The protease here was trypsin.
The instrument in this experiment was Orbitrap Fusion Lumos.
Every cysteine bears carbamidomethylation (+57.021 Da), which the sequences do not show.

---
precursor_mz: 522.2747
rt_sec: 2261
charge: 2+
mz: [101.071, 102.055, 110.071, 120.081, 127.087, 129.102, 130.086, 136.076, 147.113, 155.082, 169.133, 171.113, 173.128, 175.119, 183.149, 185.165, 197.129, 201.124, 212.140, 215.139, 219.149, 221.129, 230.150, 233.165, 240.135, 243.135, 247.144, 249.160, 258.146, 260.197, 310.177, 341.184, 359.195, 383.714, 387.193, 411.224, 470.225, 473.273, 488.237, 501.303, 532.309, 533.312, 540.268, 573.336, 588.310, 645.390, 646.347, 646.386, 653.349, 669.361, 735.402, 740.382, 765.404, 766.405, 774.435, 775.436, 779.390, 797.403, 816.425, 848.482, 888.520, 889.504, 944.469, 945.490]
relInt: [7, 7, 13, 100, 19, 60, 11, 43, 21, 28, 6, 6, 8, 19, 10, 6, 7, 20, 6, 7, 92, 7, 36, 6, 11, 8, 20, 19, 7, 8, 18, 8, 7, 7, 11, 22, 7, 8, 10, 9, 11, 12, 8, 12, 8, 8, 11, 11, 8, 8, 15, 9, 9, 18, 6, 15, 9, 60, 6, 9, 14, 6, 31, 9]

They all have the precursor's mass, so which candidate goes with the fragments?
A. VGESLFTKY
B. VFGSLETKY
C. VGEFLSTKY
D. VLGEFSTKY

B

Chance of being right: 0.99
What each peak is:
310.18  y2
411.22  y3
540.27  y4
653.35  y5
740.38  y6
797.40  y7
944.47  y8
247.14  b2
779.39  y7-H2O
219.15  a2
173.13  int. SL-CO
201.12  int. SL
212.14  int. TK-H2O
215.14  int. LE-CO
230.15  int. TK
240.14  int. GSL-H2O
243.14  int. LE
258.15  int. GSL
341.18  int. ETK-H2O
359.20  int. ETK
102.06  Imm-E
120.08  Imm-F
136.08  Imm-Y